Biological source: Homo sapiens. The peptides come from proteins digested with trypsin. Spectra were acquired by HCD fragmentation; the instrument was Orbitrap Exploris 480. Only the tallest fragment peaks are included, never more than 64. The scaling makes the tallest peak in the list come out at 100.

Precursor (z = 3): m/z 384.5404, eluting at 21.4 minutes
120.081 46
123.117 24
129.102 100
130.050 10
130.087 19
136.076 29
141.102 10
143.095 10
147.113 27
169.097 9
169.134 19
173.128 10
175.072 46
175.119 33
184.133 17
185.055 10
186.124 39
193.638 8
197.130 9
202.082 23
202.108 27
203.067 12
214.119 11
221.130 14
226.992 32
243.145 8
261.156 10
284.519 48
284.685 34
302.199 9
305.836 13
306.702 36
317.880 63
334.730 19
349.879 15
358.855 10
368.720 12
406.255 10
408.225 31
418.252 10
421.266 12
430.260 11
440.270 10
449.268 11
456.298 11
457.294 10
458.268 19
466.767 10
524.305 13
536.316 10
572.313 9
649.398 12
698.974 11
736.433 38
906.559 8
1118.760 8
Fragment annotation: 120.08 [imm(F)] | 129.10 [y1-18] | 130.09 [y1-17] | 147.11 [y1] | 175.07 [a2] | 185.06 [b2-18] | 203.07 [b2] | 243.15 [y2-18] | 261.16 [y2] | 368.72 [y6^2] | 408.23 [y3] | 418.25 [y7^2] | 466.77 [y8-17^2] | 536.32 [y4] | 649.40 [y5] | 736.43 [y6]
Top hit: DSNVSLKFNK (very high)
Elemental formula: C50H82N14O17
Calculated monoisotopic mass: 1150.5982 Da
Mass error: +1.0 ppm
From protein: Histone acetyltransferase KAT6A (KAT6A, Q92794)
Taxon: Homo sapiens
Observed mass: 1150.599 Da